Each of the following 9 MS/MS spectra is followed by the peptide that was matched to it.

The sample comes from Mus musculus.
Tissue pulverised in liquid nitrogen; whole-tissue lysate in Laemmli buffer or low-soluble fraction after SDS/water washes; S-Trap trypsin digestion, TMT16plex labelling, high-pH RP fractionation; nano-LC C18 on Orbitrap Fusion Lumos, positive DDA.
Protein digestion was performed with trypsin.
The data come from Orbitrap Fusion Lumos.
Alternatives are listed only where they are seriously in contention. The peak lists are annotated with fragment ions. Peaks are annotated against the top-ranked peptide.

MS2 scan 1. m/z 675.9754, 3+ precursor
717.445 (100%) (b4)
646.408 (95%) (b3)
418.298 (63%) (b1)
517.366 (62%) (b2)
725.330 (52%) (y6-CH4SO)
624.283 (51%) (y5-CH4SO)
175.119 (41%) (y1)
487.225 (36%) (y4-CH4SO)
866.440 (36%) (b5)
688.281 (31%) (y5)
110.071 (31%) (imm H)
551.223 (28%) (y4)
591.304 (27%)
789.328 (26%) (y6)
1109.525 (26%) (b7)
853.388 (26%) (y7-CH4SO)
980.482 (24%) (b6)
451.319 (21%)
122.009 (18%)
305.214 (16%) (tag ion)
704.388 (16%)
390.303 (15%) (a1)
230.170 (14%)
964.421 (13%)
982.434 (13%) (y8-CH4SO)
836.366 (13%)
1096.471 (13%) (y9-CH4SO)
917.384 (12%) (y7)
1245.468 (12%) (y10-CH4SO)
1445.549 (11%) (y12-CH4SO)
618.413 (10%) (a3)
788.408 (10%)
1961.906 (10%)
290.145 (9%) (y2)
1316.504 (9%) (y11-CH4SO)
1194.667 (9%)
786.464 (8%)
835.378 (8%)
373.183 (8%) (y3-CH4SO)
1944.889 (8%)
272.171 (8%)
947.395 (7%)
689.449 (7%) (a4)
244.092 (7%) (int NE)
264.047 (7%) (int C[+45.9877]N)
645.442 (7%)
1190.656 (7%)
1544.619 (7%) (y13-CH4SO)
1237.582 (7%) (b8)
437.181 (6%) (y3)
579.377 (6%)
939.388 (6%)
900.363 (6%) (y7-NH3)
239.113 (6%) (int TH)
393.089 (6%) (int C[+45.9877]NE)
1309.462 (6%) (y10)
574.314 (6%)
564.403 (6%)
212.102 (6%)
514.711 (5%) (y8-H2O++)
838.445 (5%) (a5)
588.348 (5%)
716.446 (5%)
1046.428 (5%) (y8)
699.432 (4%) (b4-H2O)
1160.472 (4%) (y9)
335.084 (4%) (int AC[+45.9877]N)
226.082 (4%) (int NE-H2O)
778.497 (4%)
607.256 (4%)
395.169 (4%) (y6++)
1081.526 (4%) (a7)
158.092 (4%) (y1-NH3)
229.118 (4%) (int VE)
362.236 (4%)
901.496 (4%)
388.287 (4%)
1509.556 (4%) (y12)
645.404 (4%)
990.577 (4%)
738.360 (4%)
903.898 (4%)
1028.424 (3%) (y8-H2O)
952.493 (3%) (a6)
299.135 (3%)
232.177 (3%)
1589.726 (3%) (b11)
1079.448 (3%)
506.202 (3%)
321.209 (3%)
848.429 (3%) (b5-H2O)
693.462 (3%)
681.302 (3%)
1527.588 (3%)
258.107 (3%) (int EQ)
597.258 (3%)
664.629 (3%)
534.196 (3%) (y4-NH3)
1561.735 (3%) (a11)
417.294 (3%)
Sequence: [+304.2071]-LVEAC[+45.9877]NEQTHNM[+15.9949]DR (probable)

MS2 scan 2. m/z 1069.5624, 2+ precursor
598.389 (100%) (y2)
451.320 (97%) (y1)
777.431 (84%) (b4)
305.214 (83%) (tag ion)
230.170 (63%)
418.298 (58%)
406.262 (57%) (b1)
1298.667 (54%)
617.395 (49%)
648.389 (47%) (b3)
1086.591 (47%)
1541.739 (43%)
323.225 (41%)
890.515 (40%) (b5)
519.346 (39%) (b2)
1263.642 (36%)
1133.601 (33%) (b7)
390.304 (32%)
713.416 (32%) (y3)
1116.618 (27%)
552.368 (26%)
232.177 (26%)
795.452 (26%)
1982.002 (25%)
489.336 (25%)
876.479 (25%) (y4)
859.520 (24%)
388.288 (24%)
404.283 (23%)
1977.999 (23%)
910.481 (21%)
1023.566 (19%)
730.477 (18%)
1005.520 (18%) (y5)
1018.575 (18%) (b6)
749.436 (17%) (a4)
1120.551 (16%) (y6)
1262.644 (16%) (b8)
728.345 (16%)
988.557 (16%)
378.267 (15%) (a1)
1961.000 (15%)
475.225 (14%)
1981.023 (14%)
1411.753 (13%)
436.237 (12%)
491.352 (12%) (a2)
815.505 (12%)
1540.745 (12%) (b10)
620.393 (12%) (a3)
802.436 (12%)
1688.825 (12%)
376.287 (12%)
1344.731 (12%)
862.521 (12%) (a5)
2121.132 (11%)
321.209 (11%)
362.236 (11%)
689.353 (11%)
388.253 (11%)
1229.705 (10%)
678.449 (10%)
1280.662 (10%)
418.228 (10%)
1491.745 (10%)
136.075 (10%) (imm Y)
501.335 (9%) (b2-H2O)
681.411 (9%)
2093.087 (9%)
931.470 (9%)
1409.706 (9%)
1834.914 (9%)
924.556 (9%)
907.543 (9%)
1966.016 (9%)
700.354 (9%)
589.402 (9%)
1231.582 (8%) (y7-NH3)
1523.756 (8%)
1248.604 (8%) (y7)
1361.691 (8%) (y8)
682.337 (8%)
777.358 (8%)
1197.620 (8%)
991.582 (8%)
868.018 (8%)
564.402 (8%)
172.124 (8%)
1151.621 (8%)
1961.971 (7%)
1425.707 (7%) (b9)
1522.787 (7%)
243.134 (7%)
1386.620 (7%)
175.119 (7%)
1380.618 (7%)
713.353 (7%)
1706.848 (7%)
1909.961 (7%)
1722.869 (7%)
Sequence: [+304.2071]-TLEELQDEYDFK[+304.2071] (secure)

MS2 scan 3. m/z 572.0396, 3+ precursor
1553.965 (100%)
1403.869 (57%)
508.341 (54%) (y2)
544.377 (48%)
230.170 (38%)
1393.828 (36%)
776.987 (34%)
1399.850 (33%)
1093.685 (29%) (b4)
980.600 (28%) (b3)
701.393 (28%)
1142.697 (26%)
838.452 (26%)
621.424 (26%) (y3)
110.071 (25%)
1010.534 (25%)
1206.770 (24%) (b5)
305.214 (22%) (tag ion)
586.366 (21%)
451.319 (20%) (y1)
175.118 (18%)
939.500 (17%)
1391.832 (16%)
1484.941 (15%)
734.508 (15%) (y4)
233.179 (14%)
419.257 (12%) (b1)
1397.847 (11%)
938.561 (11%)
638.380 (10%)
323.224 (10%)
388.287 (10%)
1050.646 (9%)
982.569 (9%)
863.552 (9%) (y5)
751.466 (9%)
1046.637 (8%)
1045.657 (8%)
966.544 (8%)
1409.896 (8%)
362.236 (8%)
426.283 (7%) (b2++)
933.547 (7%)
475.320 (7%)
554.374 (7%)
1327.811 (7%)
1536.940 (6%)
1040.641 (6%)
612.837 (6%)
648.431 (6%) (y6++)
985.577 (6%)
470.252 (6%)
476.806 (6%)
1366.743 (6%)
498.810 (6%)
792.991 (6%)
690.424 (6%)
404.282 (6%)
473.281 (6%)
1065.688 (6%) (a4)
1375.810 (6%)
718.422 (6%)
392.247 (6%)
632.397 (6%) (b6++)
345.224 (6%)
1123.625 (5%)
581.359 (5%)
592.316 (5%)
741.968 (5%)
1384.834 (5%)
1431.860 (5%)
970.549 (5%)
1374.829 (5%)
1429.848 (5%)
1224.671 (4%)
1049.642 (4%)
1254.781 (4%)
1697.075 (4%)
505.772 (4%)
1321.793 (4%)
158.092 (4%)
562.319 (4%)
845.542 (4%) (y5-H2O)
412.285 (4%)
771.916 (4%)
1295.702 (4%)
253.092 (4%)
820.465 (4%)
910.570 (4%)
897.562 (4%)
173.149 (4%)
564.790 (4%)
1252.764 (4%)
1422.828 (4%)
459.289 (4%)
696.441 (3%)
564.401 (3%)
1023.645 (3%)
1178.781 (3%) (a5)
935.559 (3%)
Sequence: [+304.2071]-NK[+304.2071]ELIGK[+304.2071] (probable)

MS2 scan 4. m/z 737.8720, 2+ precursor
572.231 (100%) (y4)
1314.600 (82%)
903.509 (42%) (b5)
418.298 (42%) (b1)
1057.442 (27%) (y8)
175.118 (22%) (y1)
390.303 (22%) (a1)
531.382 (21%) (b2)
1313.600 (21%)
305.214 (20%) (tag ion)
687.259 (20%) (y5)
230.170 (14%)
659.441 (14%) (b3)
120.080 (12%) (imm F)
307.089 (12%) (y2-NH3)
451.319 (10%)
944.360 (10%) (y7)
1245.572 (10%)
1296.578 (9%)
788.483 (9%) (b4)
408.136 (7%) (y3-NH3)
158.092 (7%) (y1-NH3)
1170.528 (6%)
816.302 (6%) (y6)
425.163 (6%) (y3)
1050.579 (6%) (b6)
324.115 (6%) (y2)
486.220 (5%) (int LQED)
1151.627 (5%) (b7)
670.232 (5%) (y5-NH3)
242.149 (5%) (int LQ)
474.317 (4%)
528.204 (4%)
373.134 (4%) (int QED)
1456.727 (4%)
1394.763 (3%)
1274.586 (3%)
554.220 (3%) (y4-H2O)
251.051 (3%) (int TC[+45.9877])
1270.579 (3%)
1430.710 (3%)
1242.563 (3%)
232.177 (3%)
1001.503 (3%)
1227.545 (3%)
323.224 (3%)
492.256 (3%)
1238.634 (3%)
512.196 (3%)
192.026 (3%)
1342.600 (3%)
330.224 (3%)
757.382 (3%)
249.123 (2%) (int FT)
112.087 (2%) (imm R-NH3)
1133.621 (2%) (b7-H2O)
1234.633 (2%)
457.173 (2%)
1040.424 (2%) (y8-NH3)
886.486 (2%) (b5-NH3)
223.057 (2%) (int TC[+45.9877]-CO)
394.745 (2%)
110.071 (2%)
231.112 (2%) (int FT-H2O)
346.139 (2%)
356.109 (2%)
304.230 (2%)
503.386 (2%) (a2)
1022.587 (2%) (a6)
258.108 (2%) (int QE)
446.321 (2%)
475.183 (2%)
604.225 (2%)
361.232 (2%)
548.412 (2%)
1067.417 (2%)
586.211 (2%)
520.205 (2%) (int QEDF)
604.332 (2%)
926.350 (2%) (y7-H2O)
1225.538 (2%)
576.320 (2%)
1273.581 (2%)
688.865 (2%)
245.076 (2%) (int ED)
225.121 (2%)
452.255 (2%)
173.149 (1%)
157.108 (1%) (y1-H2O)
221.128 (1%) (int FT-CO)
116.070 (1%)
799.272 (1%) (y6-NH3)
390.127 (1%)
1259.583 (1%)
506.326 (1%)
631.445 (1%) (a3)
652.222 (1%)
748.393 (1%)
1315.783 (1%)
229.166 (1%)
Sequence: [+304.2071]-ILQEDFTC[+45.9877]R (probable)

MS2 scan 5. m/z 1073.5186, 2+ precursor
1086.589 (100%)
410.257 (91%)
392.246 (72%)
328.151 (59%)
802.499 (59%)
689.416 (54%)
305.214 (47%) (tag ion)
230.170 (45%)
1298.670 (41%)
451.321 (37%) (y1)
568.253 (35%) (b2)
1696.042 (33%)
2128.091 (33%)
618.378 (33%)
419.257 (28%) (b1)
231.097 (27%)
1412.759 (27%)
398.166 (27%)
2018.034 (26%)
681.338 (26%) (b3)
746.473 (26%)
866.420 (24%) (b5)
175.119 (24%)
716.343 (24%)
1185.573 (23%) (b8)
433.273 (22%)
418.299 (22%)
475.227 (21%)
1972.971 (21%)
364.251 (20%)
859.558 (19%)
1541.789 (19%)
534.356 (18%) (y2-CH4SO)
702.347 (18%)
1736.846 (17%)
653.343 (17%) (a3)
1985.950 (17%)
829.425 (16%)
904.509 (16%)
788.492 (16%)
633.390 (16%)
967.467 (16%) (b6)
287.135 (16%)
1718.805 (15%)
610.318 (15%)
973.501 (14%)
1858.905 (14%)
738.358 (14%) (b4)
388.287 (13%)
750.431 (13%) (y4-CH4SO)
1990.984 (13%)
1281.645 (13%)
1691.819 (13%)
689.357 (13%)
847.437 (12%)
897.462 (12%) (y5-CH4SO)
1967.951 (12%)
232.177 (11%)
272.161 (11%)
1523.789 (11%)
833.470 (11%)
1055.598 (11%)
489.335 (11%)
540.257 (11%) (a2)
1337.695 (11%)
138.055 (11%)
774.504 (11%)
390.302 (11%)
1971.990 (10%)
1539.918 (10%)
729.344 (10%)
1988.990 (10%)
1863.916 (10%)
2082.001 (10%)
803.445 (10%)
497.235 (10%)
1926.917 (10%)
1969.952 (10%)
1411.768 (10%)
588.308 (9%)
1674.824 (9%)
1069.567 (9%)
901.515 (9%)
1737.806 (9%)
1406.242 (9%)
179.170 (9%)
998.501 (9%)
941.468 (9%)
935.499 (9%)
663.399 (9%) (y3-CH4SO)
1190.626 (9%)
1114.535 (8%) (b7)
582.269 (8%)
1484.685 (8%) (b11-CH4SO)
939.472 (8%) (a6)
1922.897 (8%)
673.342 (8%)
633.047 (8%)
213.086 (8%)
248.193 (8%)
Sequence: [+304.2071]-NC[+45.9877]IGQTFAM[+15.9949]SEM[+15.9949]K[+304.2071] (probable)

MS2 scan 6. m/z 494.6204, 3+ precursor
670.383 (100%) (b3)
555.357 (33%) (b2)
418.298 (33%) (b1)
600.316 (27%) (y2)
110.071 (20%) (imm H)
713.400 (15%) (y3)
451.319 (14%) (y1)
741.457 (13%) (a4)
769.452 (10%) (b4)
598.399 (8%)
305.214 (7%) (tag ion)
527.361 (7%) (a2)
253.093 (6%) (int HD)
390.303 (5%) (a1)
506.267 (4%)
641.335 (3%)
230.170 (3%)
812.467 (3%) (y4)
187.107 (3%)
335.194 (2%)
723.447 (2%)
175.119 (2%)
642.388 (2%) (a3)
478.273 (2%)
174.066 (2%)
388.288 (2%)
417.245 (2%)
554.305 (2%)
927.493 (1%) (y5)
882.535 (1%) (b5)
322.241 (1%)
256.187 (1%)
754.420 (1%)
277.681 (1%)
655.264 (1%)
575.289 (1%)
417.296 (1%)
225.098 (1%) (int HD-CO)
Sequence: [+304.2071]-IHDVLC[+45.9877]K[+304.2071] (probable)

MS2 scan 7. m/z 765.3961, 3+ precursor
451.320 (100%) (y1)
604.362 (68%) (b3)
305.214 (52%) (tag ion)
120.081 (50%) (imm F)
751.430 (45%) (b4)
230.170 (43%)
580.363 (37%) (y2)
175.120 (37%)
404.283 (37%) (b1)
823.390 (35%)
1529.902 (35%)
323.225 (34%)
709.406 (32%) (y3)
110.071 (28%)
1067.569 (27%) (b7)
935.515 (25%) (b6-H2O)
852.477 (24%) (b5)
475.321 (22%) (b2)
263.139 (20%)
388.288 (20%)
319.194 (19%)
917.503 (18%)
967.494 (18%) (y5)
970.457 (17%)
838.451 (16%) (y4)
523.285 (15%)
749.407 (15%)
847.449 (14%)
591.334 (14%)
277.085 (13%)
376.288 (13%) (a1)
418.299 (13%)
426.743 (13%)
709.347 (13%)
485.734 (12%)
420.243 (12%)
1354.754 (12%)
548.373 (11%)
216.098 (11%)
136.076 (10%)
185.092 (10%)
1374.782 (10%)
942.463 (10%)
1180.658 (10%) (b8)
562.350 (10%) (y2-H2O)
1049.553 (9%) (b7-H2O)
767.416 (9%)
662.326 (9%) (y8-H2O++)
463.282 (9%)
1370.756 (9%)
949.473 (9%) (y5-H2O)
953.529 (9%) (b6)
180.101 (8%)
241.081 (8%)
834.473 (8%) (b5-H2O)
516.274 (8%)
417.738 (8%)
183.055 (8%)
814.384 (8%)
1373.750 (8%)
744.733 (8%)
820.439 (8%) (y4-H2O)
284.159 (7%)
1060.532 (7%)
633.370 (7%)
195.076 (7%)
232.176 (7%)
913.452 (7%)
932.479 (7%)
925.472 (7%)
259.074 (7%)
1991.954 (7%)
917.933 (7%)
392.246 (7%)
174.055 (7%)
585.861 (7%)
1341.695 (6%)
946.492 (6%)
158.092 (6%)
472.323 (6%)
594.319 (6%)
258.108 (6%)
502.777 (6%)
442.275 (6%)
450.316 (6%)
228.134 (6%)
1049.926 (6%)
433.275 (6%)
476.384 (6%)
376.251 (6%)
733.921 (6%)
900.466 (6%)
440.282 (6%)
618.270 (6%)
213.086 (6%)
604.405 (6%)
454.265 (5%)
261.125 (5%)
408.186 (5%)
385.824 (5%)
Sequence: [+304.2071]-VAEFTTNLM[+15.9949]EEEEK[+304.2071] (secure)

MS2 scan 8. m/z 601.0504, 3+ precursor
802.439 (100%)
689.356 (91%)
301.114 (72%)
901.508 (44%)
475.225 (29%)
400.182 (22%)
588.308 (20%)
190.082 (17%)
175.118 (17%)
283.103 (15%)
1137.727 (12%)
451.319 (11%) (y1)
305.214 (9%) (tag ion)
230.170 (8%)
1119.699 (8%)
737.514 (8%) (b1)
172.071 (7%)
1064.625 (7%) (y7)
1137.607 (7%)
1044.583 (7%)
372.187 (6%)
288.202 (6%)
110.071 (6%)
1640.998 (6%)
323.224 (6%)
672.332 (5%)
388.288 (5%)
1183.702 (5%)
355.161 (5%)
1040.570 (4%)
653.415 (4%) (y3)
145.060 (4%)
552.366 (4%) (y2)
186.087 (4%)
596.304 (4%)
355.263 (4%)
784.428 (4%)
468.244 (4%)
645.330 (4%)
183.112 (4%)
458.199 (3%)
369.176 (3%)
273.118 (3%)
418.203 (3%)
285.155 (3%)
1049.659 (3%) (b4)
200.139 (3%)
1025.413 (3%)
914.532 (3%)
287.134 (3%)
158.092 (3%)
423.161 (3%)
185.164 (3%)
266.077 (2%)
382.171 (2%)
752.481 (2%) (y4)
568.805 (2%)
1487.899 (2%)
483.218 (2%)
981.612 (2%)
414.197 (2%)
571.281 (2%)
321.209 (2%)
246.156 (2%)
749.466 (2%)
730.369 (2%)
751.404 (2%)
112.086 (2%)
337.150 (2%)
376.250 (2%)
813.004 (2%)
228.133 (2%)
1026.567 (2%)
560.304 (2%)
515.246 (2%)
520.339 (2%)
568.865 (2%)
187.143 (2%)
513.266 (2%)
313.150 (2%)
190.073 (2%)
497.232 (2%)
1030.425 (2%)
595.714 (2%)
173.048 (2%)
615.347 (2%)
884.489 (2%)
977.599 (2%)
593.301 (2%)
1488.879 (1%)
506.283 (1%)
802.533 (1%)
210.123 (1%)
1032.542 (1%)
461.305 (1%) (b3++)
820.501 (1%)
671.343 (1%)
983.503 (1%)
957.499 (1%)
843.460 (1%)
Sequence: [+304.2071]-K[+304.2071]PSQVTTK[+304.2071] (probable)

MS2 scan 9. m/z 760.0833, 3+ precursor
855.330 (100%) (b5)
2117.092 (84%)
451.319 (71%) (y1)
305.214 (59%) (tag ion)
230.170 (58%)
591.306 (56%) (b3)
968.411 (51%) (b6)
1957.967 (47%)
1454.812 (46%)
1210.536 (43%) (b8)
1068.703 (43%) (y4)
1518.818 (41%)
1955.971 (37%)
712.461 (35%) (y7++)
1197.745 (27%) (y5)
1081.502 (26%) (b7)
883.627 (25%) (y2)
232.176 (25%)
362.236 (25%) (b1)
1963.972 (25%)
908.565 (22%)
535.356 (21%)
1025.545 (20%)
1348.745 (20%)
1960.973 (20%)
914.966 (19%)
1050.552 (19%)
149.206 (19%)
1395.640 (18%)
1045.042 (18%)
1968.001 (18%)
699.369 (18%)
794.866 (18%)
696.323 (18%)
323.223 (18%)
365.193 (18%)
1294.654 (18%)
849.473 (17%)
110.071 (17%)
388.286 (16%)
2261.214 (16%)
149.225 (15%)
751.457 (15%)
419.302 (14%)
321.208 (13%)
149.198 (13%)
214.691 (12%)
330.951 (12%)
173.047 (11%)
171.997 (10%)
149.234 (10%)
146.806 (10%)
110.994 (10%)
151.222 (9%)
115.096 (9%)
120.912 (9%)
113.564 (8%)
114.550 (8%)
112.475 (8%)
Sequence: [+304.2071]-GNDC[+45.9877]DLLEGQK[+304.2071]K[+304.2071] (probable)